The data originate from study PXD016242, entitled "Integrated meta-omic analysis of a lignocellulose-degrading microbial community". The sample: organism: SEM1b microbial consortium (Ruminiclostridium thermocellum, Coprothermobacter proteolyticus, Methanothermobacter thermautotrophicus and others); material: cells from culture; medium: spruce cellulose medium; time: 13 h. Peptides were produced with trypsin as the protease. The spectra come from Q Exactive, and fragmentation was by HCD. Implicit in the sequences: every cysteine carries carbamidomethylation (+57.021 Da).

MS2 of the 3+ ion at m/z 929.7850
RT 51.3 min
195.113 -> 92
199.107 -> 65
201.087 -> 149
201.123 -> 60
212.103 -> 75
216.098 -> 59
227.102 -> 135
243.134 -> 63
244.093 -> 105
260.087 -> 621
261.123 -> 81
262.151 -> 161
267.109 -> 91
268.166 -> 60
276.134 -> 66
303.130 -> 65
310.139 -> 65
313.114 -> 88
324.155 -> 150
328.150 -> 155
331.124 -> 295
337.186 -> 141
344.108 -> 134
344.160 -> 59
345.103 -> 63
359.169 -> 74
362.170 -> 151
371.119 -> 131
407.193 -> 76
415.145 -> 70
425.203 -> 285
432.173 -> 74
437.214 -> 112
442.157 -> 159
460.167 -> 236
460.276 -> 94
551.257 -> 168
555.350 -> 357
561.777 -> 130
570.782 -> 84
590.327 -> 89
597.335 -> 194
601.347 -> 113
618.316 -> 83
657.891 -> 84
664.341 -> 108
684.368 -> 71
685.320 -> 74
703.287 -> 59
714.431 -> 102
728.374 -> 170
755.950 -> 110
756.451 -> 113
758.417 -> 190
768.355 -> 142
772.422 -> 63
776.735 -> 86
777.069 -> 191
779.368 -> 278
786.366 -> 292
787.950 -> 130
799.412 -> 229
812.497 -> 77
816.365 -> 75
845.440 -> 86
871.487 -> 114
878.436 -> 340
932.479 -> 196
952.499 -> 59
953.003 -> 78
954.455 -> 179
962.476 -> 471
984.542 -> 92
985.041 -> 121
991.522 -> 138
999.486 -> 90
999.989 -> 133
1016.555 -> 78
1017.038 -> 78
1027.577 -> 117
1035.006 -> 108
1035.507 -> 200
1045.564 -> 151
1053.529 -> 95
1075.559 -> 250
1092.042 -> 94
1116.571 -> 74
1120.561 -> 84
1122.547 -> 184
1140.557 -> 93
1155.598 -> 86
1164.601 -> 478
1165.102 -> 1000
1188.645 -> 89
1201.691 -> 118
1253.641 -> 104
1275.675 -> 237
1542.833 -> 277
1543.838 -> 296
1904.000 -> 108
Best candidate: SGDAEPPETPYTPAVSLIYAMHEALK
Probability: 0.90
Mods: none
Theoretical neutral mass: 2786.3473 Da
Precursor mass error: -5.1 ppm
Explained intensity: 45%
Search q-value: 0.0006
Precursor neutral mass: 2786.333 Da
Assigned peaks:
  1165.102 y21^2 M+1
  260.087 b3
  1164.601 y21^2
  962.476 y8
  1543.838 y14 M+1
  331.124 b4
  425.203 int. PPET
  1542.833 y14
  1075.559 y9
  1275.675 y11
  460.167 b5
  799.412 y7
  597.335 y5
  728.374 y6
  442.157 b5-18
  328.150 int. PET
  362.170 int. TPY
  324.155 int. EPP
  1904.000 y17
  244.093 int. GDA
  460.276 y4
  1188.645 y10
  313.114 b4-18
  1155.598 y21-18^2
  953.003 y17^2 M+1
  685.320 int. PPETPY
  432.173 a5
  303.130 a4
  310.139 int. PET-18
  268.166 int. PAV
  952.499 y17^2
  344.160 int. TPY-18